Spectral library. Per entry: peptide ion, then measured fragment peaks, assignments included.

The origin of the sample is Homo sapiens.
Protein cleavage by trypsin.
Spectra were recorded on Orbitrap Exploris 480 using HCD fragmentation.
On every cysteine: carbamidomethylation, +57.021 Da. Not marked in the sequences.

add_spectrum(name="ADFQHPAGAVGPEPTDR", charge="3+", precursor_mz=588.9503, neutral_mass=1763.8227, moz=[110.0722, 120.0814, 127.0872, 129.1024, 136.0762, 136.0887, 147.1132, 155.0821, 165.1047, 175.1203, 249.1614, 260.1973, 276.1365, 277.1563, 283.1448, 283.1835, 284.1530, 289.1641, 311.1419, 357.6779, 386.1879, 387.1690, 475.2262, 488.2482, 571.2625, 580.2622, 599.2655, 604.2667, 605.2722, 617.2924, 625.3387, 661.8088, 662.3070, 662.8078, 688.7870, 709.3174, 714.3408, 717.3342, 717.8301, 718.3244, 726.3328, 726.8336, 727.3450, 733.3633, 736.3251, 745.3314, 771.3674, 782.8535, 789.3900, 790.3908, 791.3810, 799.8743, 800.3705, 824.3748, 826.8610, 870.4331, 889.4559, 895.4079, 918.4287, 994.4730, 1031.4774, 1048.4680, 1051.5068, 1176.5228], rel=[6, 38, 14, 8, 100, 7, 7, 14, 8, 10, 28, 7, 11, 5, 43, 5, 22, 10, 7, 22, 9, 6, 12, 65, 9, 13, 15, 8, 9, 14, 6, 10, 18, 44, 26, 10, 27, 15, 43, 56, 14, 35, 16, 7, 7, 18, 29, 10, 11, 16, 10, 8, 40, 8, 12, 6, 12, 30, 9, 15, 6, 9, 15, 8], label=["imm H", "imm F", "", "", "", "", "", "", "", "y1", "", "", "", "", "", "", "", "", "", "y6(2+)", "y7(2+)", "", "", "y4", "a5", "", "b5", "", "", "y5", "", "", "", "", "", "", "y6", "", "", "", "", "", "", "", "", "", "y7", "", "", "", "", "", "", "b8", "", "y8", "", "b9", "", "b10", "", "", "b11", ""])
Reliability: firm, 99%

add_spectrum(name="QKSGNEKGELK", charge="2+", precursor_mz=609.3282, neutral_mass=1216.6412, moz=[110.0714, 127.0867, 129.1026, 130.0869, 144.1130, 147.1131, 183.1131, 228.1345, 230.1140, 232.1115, 238.1192, 244.0931, 245.1619, 255.1455, 256.1287, 260.1968, 273.1572, 315.1663, 355.1258, 366.1766, 372.1535, 374.2393, 384.1876, 401.2160, 440.2099, 461.2722, 464.2474, 468.2123, 473.2572, 479.7512, 499.2180, 515.2663, 516.2438, 523.7759, 570.2993, 574.3586, 578.8243, 579.3151, 583.2972, 587.8264, 591.8133, 592.8051, 600.3199, 600.8163, 611.3322, 627.2762, 644.3026, 685.3887, 702.4166, 740.3630, 782.3718, 800.4120, 809.3698, 817.4430, 817.6385, 827.4067, 915.4838, 927.4832, 928.4738, 942.4460, 945.5015, 1028.5356, 1046.5505, 1056.5347], rel=[4, 64, 24, 7, 27, 31, 19, 44, 11, 5, 13, 12, 8, 9, 23, 17, 17, 5, 11, 6, 7, 15, 6, 5, 4, 82, 30, 4, 22, 4, 11, 10, 5, 21, 4, 39, 5, 6, 12, 52, 23, 5, 8, 29, 9, 8, 5, 11, 33, 7, 8, 6, 5, 100, 5, 5, 6, 10, 44, 5, 88, 8, 32, 12], label=["", "", "y1-H2O", "y1-NH3", "", "y1", "", "", "", "", "", "", "", "int. KSG-H2O", "", "y2", "int. KSG", "int. EKG", "", "", "", "", "b4-NH3", "b4", "", "", "", "", "", "", "", "b5", "", "", "", "y5", "", "", "", "", "", "", "p-H2O(2+)", "p-NH3(2+)", "", "b6-NH3", "b6", "y6-H2O", "", "", "", "y7-NH3", "", "y7", "", "", "", "", "", "", "", "", "", ""])
Reliability: good, 90%

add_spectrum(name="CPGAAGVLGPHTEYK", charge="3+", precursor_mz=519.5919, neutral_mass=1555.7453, moz=[110.0719, 127.0876, 129.1031, 130.0868, 133.0437, 134.2290, 136.0766, 147.1141, 153.3671, 155.0820, 157.0981, 175.1203, 213.0702, 215.1402, 227.6756, 241.0661, 259.1518, 273.1356, 276.1573, 298.0892, 310.1792, 315.1144, 369.1259, 387.6923, 390.2442, 416.2069, 438.5538, 438.8920, 466.2475, 470.9095, 472.7528, 475.2471, 494.2864, 496.2376, 501.2761, 502.2856, 504.6013, 508.2525, 513.5889, 532.2521, 540.2731, 550.7954, 586.3128, 586.8036, 609.3048, 613.2714, 615.2928, 624.3066, 634.3264, 635.3239, 650.3466, 657.3282, 677.3347, 698.8749, 737.3676, 774.3915, 831.4012, 944.4818, 1040.4691, 1100.5801, 1250.7609], rel=[9, 10, 26, 16, 20, 6, 14, 25, 5, 7, 6, 10, 13, 7, 8, 13, 9, 11, 14, 7, 20, 10, 11, 8, 13, 13, 9, 12, 27, 9, 10, 9, 6, 16, 100, 7, 9, 7, 16, 7, 7, 14, 21, 10, 8, 11, 15, 8, 10, 12, 16, 6, 9, 16, 19, 17, 48, 32, 7, 8, 6], label=["imm H", "int. PG-CO", "y1-H2O", "y1-NH3", "a1", "", "imm Y", "y1", "", "int. PG", "int. GV", "", "", "", "", "", "", "", "", "", "y2", "b3", "", "y6(2+)", "", "y7(2+)", "", "", "y14(3+)", "", "y8(2+)", "", "", "", "", "", "", "", "p-H2O(3+)", "", "y4", "y10(2+)", "y11(2+)", "", "", "b7", "b13-H2O(2+)", "b13(2+)", "", "", "y13(2+)", "", "y5", "y14(2+)", "", "y6", "y7", "y8", "", "y10", ""])
Reliability: firm, 99%

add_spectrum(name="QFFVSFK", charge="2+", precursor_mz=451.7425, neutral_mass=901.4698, moz=[110.0710, 120.0804, 128.5910, 129.1017, 130.0856, 147.1125, 199.1795, 219.1491, 223.1540, 227.4995, 227.6638, 227.6893, 230.1295, 231.1132, 235.9021, 245.2476, 251.1490, 294.1806, 381.2104, 442.7333, 480.2809, 544.5120, 627.3478, 641.3291, 678.3514, 756.3602, 774.4222], rel=[10, 100, 8, 18, 10, 24, 10, 8, 9, 7, 11, 8, 8, 18, 8, 8, 10, 10, 42, 42, 20, 9, 32, 13, 12, 11, 8], label=["", "imm F", "", "y1-H2O", "y1-NH3", "y1", "", "", "", "", "", "", "", "", "", "", "", "y2", "y3", "p-H2O(2+)", "y4", "", "y5", "", "", "", "y6"])
Reliability: firm, 99%

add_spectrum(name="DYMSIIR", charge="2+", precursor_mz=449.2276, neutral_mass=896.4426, moz=[110.5801, 117.3423, 120.0807, 136.0750, 175.1188, 191.0812, 206.0807, 212.0245, 227.6732, 233.0915, 245.9008, 249.1601, 251.0679, 251.1019, 267.1183, 271.1764, 279.0970, 286.1825, 288.2025, 384.3734, 401.2861, 488.2463, 488.3177, 601.3467, 602.3415, 619.3580, 619.4872, 621.3352, 792.4079], rel=[2, 2, 3, 18, 10, 5, 3, 2, 6, 6, 3, 3, 4, 100, 3, 6, 21, 2, 8, 3, 10, 2, 62, 5, 4, 95, 3, 5, 3], label=["", "", "", "imm Y", "y1", "", "", "", "", "", "", "", "", "a2", "", "y2-NH3", "b2", "", "y2", "", "y3", "", "y4", "y5-H2O", "", "y5", "", "", ""])
Reliability: firm, 99%